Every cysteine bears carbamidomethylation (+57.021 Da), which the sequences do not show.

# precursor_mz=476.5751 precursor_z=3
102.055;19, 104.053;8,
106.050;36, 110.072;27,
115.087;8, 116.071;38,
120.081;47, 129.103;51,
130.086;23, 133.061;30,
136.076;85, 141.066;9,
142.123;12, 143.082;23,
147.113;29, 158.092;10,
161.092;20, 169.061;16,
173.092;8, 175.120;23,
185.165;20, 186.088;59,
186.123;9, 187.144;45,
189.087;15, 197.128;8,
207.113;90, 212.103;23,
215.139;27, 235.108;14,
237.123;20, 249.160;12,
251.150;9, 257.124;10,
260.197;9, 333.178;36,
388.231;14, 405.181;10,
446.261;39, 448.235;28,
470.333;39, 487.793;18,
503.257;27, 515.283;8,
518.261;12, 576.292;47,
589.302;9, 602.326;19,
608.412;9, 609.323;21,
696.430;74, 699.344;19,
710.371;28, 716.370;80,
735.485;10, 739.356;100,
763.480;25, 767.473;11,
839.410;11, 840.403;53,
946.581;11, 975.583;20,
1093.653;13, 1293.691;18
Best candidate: M(ox)KEIAETYLGEK (confidence 0.99)
Modified residues: oxidation on M1; Calculated mass: 1426.7014 Da; Precursor mass error: +1.5 ppm; Intensity explained: 22%; Backbone bonds with an ion: 8 of 11; From protein: Glucose-regulated protein 78, putative (Tb11.02.5450, Q384Q5)
Marked peaks:
102.055	imm E
104.053	imm M
129.103	y1-H2O
130.086	y1-NH3
136.076	imm Y
147.113	y1
333.178	y3
405.181	b3
446.261	y4
518.261	b4
589.302	b5
609.323	y5
710.371	y6
839.410	y7

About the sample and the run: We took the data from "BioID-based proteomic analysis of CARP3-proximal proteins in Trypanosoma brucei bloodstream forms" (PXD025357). Source species: Trypanosoma brucei. Experimental condition: material: cells; time: bloodstream form. Proteins were subjected to digestion with trypsin. Data were collected on Q Exactive. Charge deconvolution was applied to those fragments whose charge was readable.